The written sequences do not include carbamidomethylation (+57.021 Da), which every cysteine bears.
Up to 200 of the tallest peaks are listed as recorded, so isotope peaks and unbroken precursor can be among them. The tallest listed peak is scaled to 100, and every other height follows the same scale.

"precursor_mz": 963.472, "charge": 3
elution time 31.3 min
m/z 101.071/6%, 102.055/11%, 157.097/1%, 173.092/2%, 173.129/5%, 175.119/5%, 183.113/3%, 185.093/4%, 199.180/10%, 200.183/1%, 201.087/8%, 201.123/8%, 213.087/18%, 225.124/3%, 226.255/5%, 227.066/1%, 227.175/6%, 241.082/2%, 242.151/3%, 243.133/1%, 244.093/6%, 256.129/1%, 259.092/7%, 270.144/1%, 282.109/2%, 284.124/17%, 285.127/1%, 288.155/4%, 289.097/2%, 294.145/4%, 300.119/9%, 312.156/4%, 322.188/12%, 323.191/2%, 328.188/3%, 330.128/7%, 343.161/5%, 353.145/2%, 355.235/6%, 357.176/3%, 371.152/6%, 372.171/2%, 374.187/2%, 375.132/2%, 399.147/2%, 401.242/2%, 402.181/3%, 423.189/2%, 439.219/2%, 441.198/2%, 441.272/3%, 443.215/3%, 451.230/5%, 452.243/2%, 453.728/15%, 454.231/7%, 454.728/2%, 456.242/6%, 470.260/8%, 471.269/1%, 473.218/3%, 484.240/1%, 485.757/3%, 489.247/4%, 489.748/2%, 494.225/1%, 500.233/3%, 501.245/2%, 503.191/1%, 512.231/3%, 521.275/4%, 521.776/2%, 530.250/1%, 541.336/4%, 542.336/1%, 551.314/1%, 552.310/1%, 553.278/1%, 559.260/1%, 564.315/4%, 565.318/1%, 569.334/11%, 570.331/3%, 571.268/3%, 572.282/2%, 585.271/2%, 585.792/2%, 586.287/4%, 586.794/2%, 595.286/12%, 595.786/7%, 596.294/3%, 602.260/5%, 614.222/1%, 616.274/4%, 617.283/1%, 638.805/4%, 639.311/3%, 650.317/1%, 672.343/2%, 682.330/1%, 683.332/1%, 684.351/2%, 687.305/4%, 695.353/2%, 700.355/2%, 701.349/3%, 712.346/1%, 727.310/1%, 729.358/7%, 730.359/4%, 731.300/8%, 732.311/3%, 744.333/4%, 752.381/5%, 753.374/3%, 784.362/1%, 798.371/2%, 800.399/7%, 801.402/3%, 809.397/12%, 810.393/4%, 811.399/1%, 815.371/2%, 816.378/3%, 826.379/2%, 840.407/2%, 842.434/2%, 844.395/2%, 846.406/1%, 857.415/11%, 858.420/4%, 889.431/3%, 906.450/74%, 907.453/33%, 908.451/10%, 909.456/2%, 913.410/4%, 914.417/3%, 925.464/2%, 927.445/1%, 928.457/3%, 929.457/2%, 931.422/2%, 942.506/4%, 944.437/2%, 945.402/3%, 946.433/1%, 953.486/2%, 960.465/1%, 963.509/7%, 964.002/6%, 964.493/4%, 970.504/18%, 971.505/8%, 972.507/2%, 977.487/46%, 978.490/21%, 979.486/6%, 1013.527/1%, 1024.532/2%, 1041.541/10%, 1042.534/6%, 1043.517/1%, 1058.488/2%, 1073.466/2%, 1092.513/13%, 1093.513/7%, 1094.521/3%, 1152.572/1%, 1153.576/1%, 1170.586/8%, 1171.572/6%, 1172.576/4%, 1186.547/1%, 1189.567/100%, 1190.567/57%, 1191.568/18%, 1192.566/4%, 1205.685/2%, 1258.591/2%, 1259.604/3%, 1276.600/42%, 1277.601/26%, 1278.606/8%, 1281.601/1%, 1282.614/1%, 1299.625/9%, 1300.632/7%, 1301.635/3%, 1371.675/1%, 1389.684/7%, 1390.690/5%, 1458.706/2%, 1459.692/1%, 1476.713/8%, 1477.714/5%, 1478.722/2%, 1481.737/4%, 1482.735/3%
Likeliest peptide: LLQDVCAGLAEELSLSPDAPGGMIEFR [probable, 90%]
Modified residues: only the fixed ones
Elemental formula: C125H202N32O42S2
Theoretical neutral mass: 2887.4096 Da
Bond coverage: 25 of 26
Stretches of unproven order: none
Annotation: 1189.567 (y11), 906.450 (y8), 1190.567 (y11 13C), 977.487 (y9), 1276.600 (y12), 907.453 (y8 13C), 1277.601 (y12 13C), 978.490 (y9 13C), 970.504 (b9), 1191.568 (y11 13C2), 213.087 (int(PD)), 284.124 (int(PDA)), 453.728 (y8^2+), 1092.513 (y10), 322.188 (y2), 809.397 (y7), 595.286 (y11^2+), 569.334 (b5), 102.055 (immonium E), 857.415 (b8), 199.180 (a2), 1041.541 (b10), 908.451 (y8 13C2), 1299.625 (b12), 300.119 (int(SPD)), 201.087 (int(AE)), 971.505 (b9 13C), 1278.606 (y12 13C2), 201.123 (int(LS)), 470.260 (b4), 1476.713 (y14), 1170.586 (b11), 729.358 (b6), 1093.513 (y10 13C), 1389.684 (y13), 259.092 (int(EE)), 454.231 (y8^2+ 13C), 595.786 (y11^2+ 13C), 330.128 (int(AEE)), 800.399 (b7), 1300.632 (b12 13C), 244.093 (int(QD)), 979.486 (y9 13C2), 101.071 (immonium Q), 227.175 (b2), 355.235 (b3), 456.242 (int(LQDV)), 1477.714 (y14 13C), 343.161 (int(QDV)), 173.129 (int(LS-CO)), 175.119 (y1), 451.230 (y3), 1390.690 (y13 13C), 752.381 (y6), 1481.737 (b14-H2O), 541.336 (a5), 564.315 (y4), 489.247 (y9^2+), 942.506 (a9), 858.420 (b8 13C), 185.093 (int(SP)), 730.359 (b6 13C), 638.805 (y12^2+), 288.155 (int(SLS)), 1192.566 (y11 13C3), 586.287 (y11-H2O^2+), 1482.735 (b14-H2O 13C), 183.113 (int(LS-H2O)), 242.151 (int(LQ)), 225.124 (int(EL-H2O)), 357.176 (int(LQD)), 801.402 (b7 13C), 402.181 (int(CAGL)), 889.431 (y8-NH3), 1301.635 (b12 13C2), 1094.521 (y10 13C2), 443.215 (int(LAEE)), 1259.604 (y12-H2O 13C), 639.311 (y12^2+ 13C), 972.507 (b9 13C2), 1458.706 (y14-H2O), 695.353 (y5), 1478.722 (y14 13C2), 1258.591 (y12-H2O), 289.097 (int(CAG)), 241.082 (int(EE-H2O)), 909.456 (y8 13C3), 585.271 (int(PGGMIE)), 173.092 (int(AE-CO)), 282.109 (int(SPD-H2O)), 375.132 (int(DVC)), 323.191 (y2 13C), 489.748 (y9^2+ 13C), 401.242 (int(LSLS)), 586.794 (y11-H2O^2+ 13C), 551.314 (b5-H2O), 1153.576 (b11-H2O 13C), 960.465 (y9-NH3), 243.133 (int(EL)), 285.127 (int(PDA) 13C), 503.191 (int(QDVC)), 270.144 (int(SLS-H2O)), 200.183 (a2 13C), 1152.572 (b11-H2O), 565.318 (y4 13C), 1371.675 (y13-H2O), 542.336 (a5 13C), 157.097 (int(SP-CO))

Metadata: The enzyme used for digestion was trypsin. The mass spectrometer was Orbitrap Exploris 480.